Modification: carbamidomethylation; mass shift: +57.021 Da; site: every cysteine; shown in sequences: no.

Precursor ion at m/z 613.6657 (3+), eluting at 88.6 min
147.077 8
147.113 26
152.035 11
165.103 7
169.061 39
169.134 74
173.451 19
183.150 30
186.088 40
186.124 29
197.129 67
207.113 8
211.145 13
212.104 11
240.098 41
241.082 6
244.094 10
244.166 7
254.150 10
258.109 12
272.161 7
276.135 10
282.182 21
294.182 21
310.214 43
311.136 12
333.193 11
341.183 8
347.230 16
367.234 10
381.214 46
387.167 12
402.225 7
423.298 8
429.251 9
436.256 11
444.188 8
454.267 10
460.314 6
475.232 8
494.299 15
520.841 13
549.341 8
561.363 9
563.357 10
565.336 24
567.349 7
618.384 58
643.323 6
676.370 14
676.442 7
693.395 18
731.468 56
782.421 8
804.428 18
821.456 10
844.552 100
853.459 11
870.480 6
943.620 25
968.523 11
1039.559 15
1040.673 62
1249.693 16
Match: EQFGKPIAFQQAISFK (0.99)
Precursor mass error: +1.4 ppm
Explained intensity: 32%
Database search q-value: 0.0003
Observed mass: 1837.975 Da
Identified fragments:
147.11  y1
294.18  y2
381.21  y3
494.30  y4
565.34  y5
693.40  y6
821.46  y7
968.52  y8
1039.56  y9
1249.69  y11
258.11  b2
676.37  y6-17
804.43  y7-17
402.23  y7-18^2
240.10  b2-18
241.08  b2-17
387.17  b3-18
444.19  b4-18
782.42  b7-18
853.46  b8-18
254.15  internal-AIS-18
272.16  internal-AIS
282.18  internal-PIA
333.19  internal-FGK
429.25  internal-PIAF
475.23  internal-AFQQ

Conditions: Origin (species): Fusobacterium nucleatum subsp. nucleatum ATCC 23726. Experimental condition: strain: ATCC 23726; material: cells; genome: NZ_CP028109.1. The protease here was trypsin. MS2 spectra: HCD, acquired on Orbitrap Fusion.